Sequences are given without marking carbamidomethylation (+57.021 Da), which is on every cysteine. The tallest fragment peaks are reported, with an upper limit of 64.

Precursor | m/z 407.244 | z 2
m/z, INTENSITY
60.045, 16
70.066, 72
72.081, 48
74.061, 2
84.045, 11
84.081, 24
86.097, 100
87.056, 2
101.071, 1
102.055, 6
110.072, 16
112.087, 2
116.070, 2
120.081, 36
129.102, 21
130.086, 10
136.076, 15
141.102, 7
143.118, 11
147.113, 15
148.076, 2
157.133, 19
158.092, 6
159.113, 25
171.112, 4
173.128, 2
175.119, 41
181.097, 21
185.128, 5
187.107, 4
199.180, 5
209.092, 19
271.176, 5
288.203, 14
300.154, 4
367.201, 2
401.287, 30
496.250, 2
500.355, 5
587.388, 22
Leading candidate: EPSVLLR (0.99)
Formula: C36H64N10O11
Monoisotopic mass: 812.4756 Da
Matched intensity: 65%
Precursor neutral mass: 812.473 Da
Peaks accounted for: 60.045 -> S immonium | 70.066 -> P immonium | 72.081 -> V immonium | 84.045 -> E-H2O immonium | 86.097 -> L/I immonium | 102.055 -> a1 | 112.087 -> R-NH3 immonium | 158.092 -> y1-NH3 | 159.113 -> int SV-CO | 175.119 -> y1 | 187.107 -> int SV | 209.092 -> b2-H2O | 271.176 -> y2-NH3 | 288.203 -> y2 | 401.287 -> y3 | 500.355 -> y4 | 587.388 -> y5

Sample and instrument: Sample source (organism): Arabidopsis thaliana. Conditions of this sample: strain: Col-0; material: roots; treatment: naphthyl acetic acid; dose: 5 µM; time: 3 days after treatment (17 days growth); medium: 0.3x Murashige and Skoog, 1% sucrose, liquid; extract: anti-GFP co-immunoprecipitation of crosslinked microsomes. The protease here was trypsin. The instrument was Q Exactive.